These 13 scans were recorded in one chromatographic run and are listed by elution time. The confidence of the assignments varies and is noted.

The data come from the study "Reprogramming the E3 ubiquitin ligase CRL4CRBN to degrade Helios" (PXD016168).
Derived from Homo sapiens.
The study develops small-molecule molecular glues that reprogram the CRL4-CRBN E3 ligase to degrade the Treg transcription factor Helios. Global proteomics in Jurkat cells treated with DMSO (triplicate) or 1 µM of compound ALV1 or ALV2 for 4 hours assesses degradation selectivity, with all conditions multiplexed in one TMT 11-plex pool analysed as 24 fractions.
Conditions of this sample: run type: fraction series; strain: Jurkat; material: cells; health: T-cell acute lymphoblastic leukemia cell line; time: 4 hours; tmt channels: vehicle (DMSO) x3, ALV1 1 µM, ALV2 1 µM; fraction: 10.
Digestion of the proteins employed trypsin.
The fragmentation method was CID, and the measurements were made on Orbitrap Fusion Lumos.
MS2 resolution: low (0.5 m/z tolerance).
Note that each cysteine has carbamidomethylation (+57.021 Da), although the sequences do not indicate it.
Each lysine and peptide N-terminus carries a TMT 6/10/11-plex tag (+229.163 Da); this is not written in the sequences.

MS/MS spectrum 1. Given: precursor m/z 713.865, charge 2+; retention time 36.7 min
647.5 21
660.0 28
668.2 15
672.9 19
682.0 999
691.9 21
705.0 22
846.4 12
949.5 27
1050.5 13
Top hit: M[+15.9949]TPSSMLTTGR 60%; or something unlisted 40%
Neutral mass: 1425.715 Da
Peak identities:
ion	m/z
y9	949.5
p-H2O++	705.0

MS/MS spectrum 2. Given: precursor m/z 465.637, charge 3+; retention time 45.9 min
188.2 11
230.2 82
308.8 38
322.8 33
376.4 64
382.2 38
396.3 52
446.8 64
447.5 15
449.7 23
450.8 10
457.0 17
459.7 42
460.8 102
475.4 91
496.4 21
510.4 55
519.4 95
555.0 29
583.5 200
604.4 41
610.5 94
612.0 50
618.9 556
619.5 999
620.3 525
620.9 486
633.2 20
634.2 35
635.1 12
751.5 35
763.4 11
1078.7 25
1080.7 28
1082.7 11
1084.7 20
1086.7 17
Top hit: unassigned
Neutral mass: 1393.889 Da

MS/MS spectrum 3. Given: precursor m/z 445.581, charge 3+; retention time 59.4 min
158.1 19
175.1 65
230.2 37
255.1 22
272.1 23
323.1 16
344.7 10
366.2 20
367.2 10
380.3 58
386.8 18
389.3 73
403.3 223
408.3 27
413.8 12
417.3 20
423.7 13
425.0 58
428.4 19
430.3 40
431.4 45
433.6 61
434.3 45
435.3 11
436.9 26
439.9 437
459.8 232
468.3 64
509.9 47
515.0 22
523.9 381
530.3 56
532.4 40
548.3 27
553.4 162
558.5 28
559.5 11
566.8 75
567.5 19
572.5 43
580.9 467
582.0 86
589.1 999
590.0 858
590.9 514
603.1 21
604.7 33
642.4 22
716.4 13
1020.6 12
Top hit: no confident match
Neutral mass: 1333.721 Da

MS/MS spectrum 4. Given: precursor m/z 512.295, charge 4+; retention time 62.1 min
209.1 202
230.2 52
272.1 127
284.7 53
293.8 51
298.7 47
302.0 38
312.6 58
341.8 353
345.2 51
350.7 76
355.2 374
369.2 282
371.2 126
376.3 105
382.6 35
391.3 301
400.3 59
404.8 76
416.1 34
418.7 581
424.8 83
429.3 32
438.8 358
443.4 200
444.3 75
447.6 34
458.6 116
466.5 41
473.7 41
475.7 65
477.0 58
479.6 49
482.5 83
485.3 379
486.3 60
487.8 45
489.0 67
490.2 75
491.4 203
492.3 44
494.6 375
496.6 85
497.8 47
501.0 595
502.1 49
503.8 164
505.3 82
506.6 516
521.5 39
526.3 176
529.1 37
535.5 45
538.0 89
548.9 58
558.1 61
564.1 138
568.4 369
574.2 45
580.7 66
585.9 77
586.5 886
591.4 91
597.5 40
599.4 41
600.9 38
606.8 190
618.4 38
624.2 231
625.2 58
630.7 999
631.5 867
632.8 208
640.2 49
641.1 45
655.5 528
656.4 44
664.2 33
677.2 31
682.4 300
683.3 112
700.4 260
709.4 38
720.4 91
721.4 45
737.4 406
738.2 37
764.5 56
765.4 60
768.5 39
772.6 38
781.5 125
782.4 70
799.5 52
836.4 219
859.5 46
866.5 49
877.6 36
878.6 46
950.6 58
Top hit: not identified
Neutral mass: 2045.151 Da

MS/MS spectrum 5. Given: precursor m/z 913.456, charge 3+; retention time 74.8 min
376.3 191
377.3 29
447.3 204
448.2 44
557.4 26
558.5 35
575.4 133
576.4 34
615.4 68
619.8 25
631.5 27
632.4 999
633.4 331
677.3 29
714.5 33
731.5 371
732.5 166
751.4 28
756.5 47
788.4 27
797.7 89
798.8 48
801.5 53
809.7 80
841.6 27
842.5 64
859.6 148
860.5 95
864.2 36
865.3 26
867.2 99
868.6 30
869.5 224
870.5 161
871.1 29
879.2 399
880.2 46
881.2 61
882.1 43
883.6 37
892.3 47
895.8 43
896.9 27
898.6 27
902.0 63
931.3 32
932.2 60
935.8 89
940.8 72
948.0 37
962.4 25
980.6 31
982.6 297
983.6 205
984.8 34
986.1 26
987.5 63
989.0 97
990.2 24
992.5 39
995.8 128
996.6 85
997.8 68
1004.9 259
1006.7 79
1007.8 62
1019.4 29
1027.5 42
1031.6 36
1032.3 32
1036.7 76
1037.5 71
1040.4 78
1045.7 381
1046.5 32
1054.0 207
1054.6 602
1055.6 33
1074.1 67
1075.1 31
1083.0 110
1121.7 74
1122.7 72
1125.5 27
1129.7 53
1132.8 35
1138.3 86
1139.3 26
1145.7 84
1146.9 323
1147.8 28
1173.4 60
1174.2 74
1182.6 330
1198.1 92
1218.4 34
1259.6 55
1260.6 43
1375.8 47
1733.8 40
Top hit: unassigned
Neutral mass: 2737.346 Da

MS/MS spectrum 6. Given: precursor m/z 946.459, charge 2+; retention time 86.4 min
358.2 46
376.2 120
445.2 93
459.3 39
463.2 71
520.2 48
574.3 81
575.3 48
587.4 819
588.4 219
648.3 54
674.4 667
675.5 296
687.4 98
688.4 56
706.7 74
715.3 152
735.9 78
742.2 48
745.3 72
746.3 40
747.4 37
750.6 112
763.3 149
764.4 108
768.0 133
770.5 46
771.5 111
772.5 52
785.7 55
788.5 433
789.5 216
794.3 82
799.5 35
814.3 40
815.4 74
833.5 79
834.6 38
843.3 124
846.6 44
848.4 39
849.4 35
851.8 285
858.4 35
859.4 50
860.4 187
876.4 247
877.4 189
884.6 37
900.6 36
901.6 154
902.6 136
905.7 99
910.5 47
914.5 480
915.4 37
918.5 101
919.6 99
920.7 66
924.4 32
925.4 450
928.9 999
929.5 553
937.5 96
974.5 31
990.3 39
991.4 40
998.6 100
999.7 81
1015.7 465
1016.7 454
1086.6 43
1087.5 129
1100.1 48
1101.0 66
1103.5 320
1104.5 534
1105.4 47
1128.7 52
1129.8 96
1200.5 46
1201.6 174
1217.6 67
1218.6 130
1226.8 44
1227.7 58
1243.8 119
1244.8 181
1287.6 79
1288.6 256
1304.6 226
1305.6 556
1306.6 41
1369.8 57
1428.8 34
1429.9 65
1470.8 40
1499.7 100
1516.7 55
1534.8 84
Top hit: unassigned
Neutral mass: 1890.903 Da

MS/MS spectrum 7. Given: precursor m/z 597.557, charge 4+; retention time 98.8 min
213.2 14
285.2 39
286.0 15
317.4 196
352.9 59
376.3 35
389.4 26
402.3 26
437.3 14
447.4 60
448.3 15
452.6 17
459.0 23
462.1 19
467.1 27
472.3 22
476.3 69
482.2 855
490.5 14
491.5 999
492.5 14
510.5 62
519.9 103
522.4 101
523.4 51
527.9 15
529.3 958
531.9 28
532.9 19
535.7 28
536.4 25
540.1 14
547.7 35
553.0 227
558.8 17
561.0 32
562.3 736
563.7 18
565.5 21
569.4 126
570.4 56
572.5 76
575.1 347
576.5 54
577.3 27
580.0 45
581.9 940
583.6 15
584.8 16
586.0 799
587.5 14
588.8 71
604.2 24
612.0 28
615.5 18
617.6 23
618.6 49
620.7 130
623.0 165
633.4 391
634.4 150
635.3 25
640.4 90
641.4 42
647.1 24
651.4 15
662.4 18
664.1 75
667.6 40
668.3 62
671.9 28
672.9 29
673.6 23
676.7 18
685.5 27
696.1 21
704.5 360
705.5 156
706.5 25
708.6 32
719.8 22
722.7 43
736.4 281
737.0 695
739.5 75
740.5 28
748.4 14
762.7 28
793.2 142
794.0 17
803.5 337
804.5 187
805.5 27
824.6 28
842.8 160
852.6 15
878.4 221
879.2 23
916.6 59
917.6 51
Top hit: YEPERDEWHLVAPM[+15.9949]LTR 99%
Elemental formula: C104[13C]4H164N27[15N]O31S; Neutral mass: 2386.199 Da
Peak identities:
ion	m/z
b9+++	491.5
b10+++	529.3
b12+++	586.0
b11+++	562.3
y5	633.4
y6	704.5
b7++	575.1
y7	803.5
b9++	736.4
b12++	878.4
y5++	317.4
y7 M+1	804.5
y15+++	623.0
b11++	842.8
y6 M+1	705.5
y5 M+1	634.4
b10++	793.2
y10++	620.7
b2	522.4
y8	916.6
y3	389.4
y4	536.4

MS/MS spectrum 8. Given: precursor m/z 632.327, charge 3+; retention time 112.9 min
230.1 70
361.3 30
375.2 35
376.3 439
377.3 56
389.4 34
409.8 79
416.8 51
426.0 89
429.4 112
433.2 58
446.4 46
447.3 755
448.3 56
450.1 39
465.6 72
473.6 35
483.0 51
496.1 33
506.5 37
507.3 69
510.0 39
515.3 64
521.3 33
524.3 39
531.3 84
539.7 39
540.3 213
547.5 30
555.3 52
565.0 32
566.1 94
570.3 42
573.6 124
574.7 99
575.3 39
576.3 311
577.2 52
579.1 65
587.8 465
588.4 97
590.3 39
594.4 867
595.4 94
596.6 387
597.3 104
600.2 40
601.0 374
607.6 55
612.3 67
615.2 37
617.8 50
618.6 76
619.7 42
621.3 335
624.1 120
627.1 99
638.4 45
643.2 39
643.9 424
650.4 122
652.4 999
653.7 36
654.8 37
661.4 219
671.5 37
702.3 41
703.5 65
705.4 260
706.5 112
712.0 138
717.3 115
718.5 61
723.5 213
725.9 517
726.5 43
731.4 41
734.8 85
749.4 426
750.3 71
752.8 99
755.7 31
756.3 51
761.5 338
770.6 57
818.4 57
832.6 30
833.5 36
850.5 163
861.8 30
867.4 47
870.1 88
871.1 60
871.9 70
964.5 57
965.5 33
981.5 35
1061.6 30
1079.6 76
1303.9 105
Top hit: no peptide assigned
Neutral mass: 1893.959 Da

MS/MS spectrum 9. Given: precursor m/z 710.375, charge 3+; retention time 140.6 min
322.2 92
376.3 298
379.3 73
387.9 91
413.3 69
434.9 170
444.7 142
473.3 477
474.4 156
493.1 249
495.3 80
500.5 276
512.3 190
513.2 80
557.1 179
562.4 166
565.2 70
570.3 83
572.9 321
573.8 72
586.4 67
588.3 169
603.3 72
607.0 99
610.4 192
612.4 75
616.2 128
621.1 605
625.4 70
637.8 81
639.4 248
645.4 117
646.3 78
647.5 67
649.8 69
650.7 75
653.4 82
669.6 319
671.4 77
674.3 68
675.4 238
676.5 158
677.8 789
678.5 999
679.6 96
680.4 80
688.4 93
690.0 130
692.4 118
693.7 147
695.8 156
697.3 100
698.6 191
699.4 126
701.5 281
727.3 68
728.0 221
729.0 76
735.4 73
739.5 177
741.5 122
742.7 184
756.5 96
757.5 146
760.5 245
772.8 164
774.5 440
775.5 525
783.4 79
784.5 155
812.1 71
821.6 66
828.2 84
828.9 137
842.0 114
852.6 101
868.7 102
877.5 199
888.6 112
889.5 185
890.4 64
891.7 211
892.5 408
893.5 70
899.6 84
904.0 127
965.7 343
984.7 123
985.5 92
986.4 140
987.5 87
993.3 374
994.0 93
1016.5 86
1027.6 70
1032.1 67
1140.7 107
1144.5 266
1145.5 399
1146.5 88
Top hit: none found
Neutral mass: 2128.103 Da

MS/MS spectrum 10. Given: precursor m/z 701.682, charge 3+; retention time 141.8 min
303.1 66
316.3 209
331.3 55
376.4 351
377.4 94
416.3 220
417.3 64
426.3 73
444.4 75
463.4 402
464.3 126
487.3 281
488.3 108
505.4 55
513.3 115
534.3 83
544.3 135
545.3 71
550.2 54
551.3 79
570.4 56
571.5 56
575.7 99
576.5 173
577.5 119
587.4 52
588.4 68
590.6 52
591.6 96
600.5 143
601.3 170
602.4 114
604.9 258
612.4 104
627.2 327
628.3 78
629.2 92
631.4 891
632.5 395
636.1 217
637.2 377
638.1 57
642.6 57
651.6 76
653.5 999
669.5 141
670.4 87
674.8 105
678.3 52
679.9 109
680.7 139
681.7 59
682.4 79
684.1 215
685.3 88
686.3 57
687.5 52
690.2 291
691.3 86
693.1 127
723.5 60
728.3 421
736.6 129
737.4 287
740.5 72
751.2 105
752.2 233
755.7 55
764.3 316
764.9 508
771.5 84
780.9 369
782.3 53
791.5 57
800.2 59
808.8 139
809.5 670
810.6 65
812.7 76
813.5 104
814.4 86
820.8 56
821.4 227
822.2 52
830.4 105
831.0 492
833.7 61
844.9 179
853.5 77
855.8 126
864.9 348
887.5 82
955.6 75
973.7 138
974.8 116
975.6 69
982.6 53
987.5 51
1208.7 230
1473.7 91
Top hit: not identified
Neutral mass: 2102.024 Da

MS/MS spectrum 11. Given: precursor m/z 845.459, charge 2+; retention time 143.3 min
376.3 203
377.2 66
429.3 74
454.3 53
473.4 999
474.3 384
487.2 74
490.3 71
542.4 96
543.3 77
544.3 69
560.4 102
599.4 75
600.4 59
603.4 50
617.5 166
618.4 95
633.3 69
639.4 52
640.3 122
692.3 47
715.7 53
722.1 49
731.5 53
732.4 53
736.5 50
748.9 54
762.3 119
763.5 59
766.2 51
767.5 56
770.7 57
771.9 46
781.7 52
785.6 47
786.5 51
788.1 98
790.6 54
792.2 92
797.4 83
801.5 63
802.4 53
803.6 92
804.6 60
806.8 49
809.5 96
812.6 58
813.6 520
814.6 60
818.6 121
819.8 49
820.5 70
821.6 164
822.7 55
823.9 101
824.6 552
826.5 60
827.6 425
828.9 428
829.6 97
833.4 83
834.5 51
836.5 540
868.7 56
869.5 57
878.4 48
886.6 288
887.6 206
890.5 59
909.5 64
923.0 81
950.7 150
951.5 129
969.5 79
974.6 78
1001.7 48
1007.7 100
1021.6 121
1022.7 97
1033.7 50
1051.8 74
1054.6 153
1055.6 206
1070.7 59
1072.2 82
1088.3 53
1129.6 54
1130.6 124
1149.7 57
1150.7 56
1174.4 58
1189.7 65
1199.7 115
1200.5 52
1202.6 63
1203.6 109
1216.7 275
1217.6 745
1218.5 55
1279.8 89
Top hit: FPSPEDIPSDK 25%; or something unlisted 75%
Neutral mass: 1688.903 Da
Peak identities:
ion	m/z
y2-H2O	473.4
p-H2O++	836.5
y6-NH3	886.6
y9	1216.7
y6-NH3 M+1	887.6
y1	376.3
b4-H2O	640.3
b9	1199.7
y3-H2O	560.4
y8	1129.6
b9 M+1	1200.5

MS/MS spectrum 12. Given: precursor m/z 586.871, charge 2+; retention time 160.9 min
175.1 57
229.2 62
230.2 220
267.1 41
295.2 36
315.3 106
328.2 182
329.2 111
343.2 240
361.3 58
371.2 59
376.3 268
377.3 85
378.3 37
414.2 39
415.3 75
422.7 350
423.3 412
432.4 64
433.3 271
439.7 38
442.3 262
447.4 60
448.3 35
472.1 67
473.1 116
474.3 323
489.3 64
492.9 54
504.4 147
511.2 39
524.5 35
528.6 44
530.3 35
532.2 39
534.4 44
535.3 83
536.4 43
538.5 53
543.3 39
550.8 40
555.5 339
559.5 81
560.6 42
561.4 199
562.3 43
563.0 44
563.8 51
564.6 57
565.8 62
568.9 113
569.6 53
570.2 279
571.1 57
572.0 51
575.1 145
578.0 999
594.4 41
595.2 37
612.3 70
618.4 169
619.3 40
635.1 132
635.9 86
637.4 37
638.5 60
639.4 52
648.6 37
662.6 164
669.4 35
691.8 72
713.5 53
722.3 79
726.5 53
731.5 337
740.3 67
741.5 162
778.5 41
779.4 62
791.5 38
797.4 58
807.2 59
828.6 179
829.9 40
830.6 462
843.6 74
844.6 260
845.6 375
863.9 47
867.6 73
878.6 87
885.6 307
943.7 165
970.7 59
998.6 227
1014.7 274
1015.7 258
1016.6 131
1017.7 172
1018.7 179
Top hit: LVLWSGLR 90%
Elemental formula: C53[13C]4H94N13[15N]O12; Neutral mass: 1171.727 Da
Peak identities:
ion	m/z
p-H2O++	578.0
y7	830.6
b3	555.5
y6	731.5
b6	885.6
b2	442.3
b1	343.2
b7	998.6
y3-NH3	328.2
b5	828.6
y5	618.4
b4	741.5
a1	315.3
y4-NH3	415.3
b6-H2O	867.6
y4	432.4
a7	970.7
y1	175.1
y5 M+1	619.3

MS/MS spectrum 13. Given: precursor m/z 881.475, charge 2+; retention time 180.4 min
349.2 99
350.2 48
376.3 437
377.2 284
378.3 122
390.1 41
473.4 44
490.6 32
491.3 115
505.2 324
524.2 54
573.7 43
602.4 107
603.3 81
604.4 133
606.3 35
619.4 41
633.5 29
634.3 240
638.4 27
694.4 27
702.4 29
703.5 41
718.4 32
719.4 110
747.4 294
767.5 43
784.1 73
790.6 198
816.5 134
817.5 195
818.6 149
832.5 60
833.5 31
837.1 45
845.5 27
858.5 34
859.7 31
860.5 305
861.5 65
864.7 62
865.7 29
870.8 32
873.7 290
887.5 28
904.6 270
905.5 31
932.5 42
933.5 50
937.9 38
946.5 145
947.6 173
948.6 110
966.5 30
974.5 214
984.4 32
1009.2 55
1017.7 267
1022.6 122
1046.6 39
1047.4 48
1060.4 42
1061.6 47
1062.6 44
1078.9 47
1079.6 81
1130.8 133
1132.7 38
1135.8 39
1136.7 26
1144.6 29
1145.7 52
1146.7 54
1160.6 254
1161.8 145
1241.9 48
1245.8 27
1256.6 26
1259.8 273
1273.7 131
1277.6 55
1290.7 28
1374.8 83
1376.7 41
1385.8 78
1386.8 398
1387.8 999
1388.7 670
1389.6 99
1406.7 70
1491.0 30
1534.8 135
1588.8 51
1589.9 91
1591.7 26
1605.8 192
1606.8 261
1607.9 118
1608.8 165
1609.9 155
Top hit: unassigned
Neutral mass: 1760.935 Da